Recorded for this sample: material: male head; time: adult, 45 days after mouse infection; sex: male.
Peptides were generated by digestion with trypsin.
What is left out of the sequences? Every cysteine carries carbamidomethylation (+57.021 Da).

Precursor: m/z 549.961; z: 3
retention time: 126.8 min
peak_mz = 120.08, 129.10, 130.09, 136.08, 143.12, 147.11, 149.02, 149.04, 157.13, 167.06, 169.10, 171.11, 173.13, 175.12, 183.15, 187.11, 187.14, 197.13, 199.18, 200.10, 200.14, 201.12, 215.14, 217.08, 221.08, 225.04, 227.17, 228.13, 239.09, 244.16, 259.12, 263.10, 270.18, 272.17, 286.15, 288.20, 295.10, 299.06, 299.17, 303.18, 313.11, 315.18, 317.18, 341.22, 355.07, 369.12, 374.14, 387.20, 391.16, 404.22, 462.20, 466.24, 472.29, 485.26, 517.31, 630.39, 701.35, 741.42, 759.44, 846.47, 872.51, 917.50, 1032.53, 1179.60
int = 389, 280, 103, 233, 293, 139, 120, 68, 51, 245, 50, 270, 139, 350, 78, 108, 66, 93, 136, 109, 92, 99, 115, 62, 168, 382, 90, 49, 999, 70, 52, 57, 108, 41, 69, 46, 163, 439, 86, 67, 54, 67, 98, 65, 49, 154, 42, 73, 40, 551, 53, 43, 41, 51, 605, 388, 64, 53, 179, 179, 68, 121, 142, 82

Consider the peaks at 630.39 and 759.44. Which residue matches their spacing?
Gap: 129.05 | Match: glutamate (E) | Residue mass: 129.04

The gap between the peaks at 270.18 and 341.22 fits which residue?
Between the peaks lies a gap of 71.04, matching alanine (A), for which the residue mass is 71.04.

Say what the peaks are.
{"immonium F": 120.08, "a2": 143.12, "b2": 171.11, "y1": 175.12, "internal-IT-CO": 187.14, "internal-IT-H2O": 197.13, "internal-LI-CO": 199.18, "internal-AQ": 200.10, "internal-IT": 215.14, "internal-SE": 217.08, "internal-LI": 227.17, "internal-FD": 263.10, "b3": 270.18, "y2-NH3": 286.15, "internal-VAQ": 299.17, "y2": 303.18, "b4": 341.22, "y3-NH3": 387.20, "internal-QFD": 391.16, "y3": 404.22, "internal-AQFD": 462.20, "y4": 517.31, "y5": 630.39, "y6-H2O": 741.42, "y6": 759.44, "y7": 846.47, "y8": 917.50, "y9": 1032.53, "y10": 1179.60}

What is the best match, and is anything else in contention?
AVVAQFDASELITQR, probability 0.99

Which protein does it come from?
Prohibitin (A0A5K4FC32), residues 129 to 143.

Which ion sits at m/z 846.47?
The ion y7 gives the peak at m/z 846.47; it corresponds to the last 7 residues (SELITQR), charge 1+.

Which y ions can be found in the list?
y1, y2, y3, y4, y5, y6, y7, y8, y9 and y10.

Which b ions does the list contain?
b2, b3 and b4.